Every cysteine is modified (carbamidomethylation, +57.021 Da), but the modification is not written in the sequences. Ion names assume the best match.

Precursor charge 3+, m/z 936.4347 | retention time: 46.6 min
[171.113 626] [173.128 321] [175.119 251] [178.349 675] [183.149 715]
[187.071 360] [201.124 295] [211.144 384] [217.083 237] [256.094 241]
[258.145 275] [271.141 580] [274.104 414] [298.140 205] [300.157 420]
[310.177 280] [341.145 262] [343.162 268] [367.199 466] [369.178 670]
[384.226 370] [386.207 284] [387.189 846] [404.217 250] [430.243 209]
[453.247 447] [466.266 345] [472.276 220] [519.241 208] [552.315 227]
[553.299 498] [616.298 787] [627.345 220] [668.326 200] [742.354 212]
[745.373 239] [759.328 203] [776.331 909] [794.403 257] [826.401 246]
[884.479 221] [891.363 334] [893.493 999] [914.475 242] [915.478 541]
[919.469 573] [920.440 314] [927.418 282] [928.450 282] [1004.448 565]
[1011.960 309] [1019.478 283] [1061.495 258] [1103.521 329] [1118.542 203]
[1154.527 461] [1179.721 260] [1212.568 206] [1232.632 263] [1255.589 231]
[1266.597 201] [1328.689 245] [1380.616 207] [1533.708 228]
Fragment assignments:
| m/z | ion |
|---|---|
| 404.22 | y3 |
| 519.24 | y4 |
| 616.30 | y5 |
| 776.33 | y6 |
| 891.36 | y7 |
| 1004.45 | y8 |
| 1103.52 | y9 |
| 1266.60 | y10 |
| 1380.62 | y11 |
| 759.33 | y12++ |
| 1011.96 | y17++ |
| 1061.50 | y18++ |
| 1154.53 | y20++ |
| 171.11 | b2 |
| 300.16 | b3 |
| 387.19 | b4 |
| 258.15 | y2-H2O |
| 386.21 | y3-H2O |
| 369.18 | b4-H2O |
| 668.33 | b7-H2O |
| 256.09 | internal GES-H2O |
| 274.10 | internal GES |
| 343.16 | internal GEVG |
Likeliest peptide: IGESIGEVGIGYDHNYVLDCPDQEK (0.99)
Modified residues: only the fixed ones
Calculated monoisotopic mass: 2806.2756 Da
Mass error: +2.4 ppm
Share of listed intensity explained: 40%

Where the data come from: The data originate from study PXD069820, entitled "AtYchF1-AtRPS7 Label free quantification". The sample was prepared from Arabidopsis thaliana. Recorded for this sample: material: whole seedlings; time: 11 days old. The enzyme used for digestion was trypsin. Mass spectrometer: Orbitrap Fusion Lumos. Fragmentation method: HCD.